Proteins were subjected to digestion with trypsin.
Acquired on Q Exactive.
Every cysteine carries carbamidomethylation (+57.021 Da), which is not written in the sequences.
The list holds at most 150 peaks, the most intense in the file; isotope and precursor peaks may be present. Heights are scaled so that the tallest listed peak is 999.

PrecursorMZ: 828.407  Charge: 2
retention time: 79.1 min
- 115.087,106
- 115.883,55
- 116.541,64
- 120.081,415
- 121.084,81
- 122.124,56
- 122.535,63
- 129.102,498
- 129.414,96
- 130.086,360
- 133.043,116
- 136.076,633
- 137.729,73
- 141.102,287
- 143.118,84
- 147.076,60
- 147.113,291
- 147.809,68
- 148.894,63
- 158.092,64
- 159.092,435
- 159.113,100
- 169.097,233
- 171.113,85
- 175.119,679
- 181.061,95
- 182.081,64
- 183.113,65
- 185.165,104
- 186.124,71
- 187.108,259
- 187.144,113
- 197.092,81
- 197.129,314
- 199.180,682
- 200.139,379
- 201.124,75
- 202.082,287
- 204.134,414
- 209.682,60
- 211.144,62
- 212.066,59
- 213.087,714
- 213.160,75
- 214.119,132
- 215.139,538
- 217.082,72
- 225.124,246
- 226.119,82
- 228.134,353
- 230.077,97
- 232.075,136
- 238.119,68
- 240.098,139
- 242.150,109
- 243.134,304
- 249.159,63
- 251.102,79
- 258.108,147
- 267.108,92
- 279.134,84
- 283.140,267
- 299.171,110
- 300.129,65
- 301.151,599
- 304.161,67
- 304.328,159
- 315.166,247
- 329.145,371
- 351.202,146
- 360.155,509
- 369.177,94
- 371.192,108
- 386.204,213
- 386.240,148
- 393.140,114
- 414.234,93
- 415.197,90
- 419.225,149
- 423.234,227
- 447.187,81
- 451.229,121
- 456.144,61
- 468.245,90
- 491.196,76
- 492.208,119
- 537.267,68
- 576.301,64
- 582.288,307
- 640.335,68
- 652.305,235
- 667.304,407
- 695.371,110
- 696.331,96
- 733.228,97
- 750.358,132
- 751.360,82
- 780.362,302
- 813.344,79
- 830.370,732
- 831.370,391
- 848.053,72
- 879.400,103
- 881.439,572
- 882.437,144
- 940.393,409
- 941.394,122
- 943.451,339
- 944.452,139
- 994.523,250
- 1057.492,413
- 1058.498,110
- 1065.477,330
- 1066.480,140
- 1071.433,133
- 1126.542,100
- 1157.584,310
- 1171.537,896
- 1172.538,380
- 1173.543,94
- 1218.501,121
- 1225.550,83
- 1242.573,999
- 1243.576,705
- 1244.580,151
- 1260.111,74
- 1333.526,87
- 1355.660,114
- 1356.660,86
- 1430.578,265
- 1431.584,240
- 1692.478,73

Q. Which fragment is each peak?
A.
y1+ +R: 175.119
y2+ +E: 304.161
y3+ +F: 451.229
y5+ +SE: 667.304
y6+ +Y: 830.370
y7+ +I: 943.451
y8+ +N: 1057.492
y9+ +N: 1171.537
y10+ +A: 1242.573
y11+ +L: 1355.660
b2+ +VS: 187.108
b3+ +N: 301.151
b4+ +L: 414.234
y1-NH3+: 158.092
y6-NH3+: 813.344
y10-NH3+: 1225.550
b2-H2O+: 169.097
b3-H2O+: 283.140
b5-NH3+: 468.245
b6-NH3+: 582.288
b7-NH3+: 696.331
a2+: 159.113
a4+: 386.240
internal NLA: 299.171
internal ANN: 300.129
internal SNL: 315.166
internal SNLA: 386.204
Imm-F: 120.081
Imm-Y: 136.076
Imm-F isotope: 121.084
y6+ isotope: 831.370
y7+ isotope: 944.452
y8+ isotope: 1058.498
y9+ isotope: 1172.538
y9+ 2nd isotope: 1173.543
y10+ isotope: 1243.576
y10+ 2nd isotope: 1244.580
y11+ isotope: 1356.660

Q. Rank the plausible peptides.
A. {"VSNLANNIYSEFER": "99%"}
Likely interfering peptide: IIPDFMCQGGDFTR, charge 2, m/z 828.88; its peaks: y3+ 423.234, y6+ 652.305, y7+ 780.362, y8+ 940.393, y9+ 1071.433, y10+ 1218.501, y11+ 1333.526, y12+ 1430.578